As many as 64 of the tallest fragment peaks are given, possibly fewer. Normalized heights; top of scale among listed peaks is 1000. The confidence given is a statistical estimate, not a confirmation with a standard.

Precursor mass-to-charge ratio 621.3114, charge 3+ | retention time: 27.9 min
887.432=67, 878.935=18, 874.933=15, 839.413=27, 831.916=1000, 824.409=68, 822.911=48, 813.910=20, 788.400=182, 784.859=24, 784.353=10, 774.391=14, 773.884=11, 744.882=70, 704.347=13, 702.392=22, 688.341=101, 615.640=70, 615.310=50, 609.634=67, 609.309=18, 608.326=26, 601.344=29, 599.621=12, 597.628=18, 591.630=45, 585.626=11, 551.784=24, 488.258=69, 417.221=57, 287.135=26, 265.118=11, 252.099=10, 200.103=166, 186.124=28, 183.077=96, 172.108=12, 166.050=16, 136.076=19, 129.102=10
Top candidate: AQSSLC[Carbamidomethyl]LRDETLAGGQR (prob. 99%)
Modified residues: carbamidomethylation on C6 | Share of listed intensity explained: 82% | Order taken from the database: R8-E10, G14-R17
Peak annotations: a2 at 172.108, b2-17 at 183.077, b2 at 200.103, b3 at 287.135, y4 at 417.221, y5 at 488.258, y10^2 at 551.784, y16^3 at 597.628, y6 at 601.344, y11^2 at 608.326, precursor-18^3 at 615.310, precursor-17^3 at 615.640, y12^2 at 688.341, y7 at 702.392, y13^2 at 744.882, y14^2 at 788.400, y15-18^2 at 822.911, y15^2 at 831.916, y16-17^2 at 887.432

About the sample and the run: MS2 fragmentation method: HCD. No biological sample was used; the peptides were synthesised.